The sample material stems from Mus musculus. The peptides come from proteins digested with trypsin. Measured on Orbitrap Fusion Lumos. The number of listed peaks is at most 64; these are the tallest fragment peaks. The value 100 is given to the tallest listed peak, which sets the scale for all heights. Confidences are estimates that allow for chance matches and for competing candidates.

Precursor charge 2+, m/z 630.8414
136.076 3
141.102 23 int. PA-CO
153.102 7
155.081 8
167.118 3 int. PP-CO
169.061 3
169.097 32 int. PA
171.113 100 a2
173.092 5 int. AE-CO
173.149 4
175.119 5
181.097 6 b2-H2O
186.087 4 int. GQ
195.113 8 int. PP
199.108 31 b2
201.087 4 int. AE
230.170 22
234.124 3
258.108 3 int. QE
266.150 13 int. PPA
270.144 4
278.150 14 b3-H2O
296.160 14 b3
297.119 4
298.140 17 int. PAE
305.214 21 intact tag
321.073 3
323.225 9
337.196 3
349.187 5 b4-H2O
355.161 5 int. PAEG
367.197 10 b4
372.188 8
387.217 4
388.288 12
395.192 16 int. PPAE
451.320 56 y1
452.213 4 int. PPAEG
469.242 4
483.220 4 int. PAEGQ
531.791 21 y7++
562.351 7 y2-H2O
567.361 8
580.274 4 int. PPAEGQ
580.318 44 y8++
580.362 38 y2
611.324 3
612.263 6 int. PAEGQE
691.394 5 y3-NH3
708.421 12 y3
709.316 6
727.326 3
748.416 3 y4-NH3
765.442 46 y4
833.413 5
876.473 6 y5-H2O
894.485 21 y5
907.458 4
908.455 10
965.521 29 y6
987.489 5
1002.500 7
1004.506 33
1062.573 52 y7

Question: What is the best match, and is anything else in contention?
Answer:
- TPPAEGQEK[TMTpro] 99%

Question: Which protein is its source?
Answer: Translin-associated protein X (Tsnax, Q9QZE7), residues 165 to 173.

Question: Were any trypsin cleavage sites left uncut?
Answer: No, none.